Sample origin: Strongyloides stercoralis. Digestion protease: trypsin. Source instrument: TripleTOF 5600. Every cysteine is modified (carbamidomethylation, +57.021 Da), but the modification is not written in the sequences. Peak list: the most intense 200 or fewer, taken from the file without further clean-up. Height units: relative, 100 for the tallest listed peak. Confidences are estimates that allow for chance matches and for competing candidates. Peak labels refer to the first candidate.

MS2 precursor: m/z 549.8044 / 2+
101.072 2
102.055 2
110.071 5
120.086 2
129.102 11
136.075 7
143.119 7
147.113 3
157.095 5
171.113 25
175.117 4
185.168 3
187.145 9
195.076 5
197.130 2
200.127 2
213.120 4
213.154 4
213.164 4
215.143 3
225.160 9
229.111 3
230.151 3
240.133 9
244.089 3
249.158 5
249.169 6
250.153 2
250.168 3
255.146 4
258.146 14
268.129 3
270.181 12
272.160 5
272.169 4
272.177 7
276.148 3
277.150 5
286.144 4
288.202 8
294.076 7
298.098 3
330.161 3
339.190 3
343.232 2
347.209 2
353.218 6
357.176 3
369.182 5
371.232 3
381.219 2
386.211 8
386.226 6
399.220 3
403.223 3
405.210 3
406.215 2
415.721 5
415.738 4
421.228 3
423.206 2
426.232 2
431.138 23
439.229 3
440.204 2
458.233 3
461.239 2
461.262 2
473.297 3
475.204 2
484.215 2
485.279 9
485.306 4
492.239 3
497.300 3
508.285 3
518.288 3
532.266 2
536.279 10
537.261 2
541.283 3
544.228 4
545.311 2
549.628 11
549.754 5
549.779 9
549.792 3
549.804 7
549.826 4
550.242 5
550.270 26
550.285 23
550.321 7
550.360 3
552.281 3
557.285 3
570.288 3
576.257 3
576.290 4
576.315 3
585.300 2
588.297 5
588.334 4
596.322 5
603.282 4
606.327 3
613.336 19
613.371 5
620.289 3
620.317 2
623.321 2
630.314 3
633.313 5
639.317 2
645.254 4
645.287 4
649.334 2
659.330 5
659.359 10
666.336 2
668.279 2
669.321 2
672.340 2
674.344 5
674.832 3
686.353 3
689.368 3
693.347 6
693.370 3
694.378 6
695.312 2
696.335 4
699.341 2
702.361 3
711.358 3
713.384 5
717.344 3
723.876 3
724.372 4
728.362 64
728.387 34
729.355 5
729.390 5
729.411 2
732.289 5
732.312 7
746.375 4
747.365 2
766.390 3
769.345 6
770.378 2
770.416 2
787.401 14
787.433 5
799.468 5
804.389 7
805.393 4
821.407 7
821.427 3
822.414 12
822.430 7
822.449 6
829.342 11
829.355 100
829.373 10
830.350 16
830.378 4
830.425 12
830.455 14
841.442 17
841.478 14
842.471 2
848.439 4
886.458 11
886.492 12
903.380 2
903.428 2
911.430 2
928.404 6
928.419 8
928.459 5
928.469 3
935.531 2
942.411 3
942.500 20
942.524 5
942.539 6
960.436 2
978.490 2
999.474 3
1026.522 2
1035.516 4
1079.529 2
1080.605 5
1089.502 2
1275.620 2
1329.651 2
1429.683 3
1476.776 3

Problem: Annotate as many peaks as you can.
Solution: 175.117: y_1; 272.169: y_2; 386.211: y_3; 485.279: y_4; 613.336: y_5; 728.362: y_6; 841.442: y_7; 421.228: y_7++; 942.500: y_8; 157.095: b_2; 258.146: b_3; 371.232: b_4; 713.384: b_7; 255.146: y_2-NH3; 369.182: y_3-NH3; 596.322: y_5-NH3; 240.133: b_3-H2O; 353.218: b_4-H2O; 129.102: a_2; 230.151: a_3; 343.232: a_4; 541.283: p-NH3++; 549.792: p++; 330.161: int. TID; 357.176: int. IDQ; 439.229: int. QVNP

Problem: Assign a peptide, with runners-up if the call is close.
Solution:
* GVTIDQVNPR	0.99

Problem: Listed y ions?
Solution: y1, y2, y3, y4, y5, y6, y7 and y8.

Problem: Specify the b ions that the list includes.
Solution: b2, b3, b4 and b7.